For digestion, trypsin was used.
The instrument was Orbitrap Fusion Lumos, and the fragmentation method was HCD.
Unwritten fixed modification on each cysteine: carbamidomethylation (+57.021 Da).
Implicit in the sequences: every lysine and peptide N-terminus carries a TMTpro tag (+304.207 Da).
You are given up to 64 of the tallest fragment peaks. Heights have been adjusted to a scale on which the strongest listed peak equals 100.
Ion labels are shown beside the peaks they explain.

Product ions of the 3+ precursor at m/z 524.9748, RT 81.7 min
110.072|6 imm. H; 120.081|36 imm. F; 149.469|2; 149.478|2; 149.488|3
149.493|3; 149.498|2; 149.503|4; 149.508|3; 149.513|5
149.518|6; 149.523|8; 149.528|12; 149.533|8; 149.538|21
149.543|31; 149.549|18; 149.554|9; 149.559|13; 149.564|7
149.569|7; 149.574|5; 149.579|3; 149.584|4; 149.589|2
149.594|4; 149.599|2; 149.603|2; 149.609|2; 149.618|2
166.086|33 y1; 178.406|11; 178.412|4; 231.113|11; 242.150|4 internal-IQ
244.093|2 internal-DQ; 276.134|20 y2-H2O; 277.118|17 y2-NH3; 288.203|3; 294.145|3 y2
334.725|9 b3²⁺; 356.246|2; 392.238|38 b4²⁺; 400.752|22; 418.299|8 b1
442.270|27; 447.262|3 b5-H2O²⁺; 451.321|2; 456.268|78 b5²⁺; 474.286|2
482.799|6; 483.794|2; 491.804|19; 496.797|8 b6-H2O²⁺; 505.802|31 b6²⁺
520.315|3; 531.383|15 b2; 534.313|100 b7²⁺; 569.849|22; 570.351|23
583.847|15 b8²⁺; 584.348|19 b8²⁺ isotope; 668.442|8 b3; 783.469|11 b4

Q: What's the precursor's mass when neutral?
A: 1571.903 Da = 3 × (m/z − 1.00728).

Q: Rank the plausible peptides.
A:
#1 LLHDQVGVIQF (99%)

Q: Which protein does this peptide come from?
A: Coatomer subunit alpha (COPA, P53621), residues 942 to 952.

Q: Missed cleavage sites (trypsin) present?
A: The peptide contains none.

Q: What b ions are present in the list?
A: b1, b2, b3, b4, b5, b6, b7 and b8.

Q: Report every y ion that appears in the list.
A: y1 and y2.